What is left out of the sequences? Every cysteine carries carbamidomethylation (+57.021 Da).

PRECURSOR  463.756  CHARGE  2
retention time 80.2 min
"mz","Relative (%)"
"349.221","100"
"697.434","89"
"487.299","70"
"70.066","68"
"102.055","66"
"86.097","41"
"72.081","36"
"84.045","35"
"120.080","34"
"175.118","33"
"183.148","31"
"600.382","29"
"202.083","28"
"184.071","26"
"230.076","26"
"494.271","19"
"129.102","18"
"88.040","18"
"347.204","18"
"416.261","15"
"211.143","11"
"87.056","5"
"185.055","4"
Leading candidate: NDPLALQR (confidence 99%)
PTMs: none; Molecular formula: C39H67N13O13; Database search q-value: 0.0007; Protein's organism: Pseudomonas putida; Precursor neutral mass: 925.497 Da; Residues whose order the peaks leave open: N1-D2, L6-Q7
Peak identities:
* 70.066 = Imm-P
* 84.045 = Imm-Q-17
* 86.097 = Imm-L/I
* 87.056 = a1
* 88.040 = Imm-D
* 175.118 = y1
* 183.148 = PL-28 internal
* 202.083 = a2
* 211.143 = PL internal
* 230.076 = b2
* 349.221 = y6^2
* 416.261 = y3
* 487.299 = y4
* 600.382 = y5
* 697.434 = y6

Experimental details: The sample derives from Pseudomonas putida KT2440. Conditions of this sample: strain: PaW85 (KT2440 isogenic); material: whole cells; genotype: rluA deletion; medium: M9 glucose + casamino acids; time: mid-log phase. The peptides result from digestion with trypsin. Instrument | LTQ Orbitrap XL.